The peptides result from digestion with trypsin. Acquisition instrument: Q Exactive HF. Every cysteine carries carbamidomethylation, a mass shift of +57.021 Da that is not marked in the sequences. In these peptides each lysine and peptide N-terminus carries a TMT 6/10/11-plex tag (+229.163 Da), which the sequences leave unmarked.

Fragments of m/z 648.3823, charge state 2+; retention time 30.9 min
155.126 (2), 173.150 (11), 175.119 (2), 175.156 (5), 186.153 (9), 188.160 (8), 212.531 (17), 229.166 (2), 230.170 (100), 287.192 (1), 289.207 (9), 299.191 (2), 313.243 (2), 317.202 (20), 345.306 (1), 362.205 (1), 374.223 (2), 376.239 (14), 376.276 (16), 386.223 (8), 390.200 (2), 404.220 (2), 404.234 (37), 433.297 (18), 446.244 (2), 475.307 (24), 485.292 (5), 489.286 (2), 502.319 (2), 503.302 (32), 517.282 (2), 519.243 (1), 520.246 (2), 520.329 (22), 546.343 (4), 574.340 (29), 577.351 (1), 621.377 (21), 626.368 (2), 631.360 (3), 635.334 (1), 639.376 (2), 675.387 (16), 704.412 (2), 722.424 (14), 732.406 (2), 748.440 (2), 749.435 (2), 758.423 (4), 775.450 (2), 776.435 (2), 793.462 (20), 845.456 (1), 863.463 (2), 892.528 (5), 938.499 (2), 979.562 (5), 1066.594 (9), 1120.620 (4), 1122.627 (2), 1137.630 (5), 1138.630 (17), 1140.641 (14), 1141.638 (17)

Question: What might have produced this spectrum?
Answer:
#1 SSVATTSGK (confidence 0.99)

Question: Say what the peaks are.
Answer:
230.170,tag ion
289.207,a1
317.202,b1
376.239,a2
376.276,y1
386.223,b2-H2O
404.234,b2
433.297,y2
475.307,a3
485.292,b3-H2O
502.319,y3-H2O
503.302,b3
520.329,y3
546.343,a4
574.340,b4
621.377,y4
639.376,precursor-H2O^2
675.387,b5
704.412,y5-H2O
722.424,y5
748.440,a6
758.423,b6-H2O
775.450,y6-H2O
776.435,b6
793.462,y6
845.456,b7-H2O
863.463,b7
892.528,y7
979.562,y8

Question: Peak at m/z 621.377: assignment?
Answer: For m/z 621.377, the assignment is y4: the last 4 residues (TSGK), charge 1+.

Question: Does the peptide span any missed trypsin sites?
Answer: Count: 0.

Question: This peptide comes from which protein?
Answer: Ubiquitin-associated protein 2-like (Ubap2l, Q80X50), residues 798 to 806 (not unique: other genes encoding it, 1).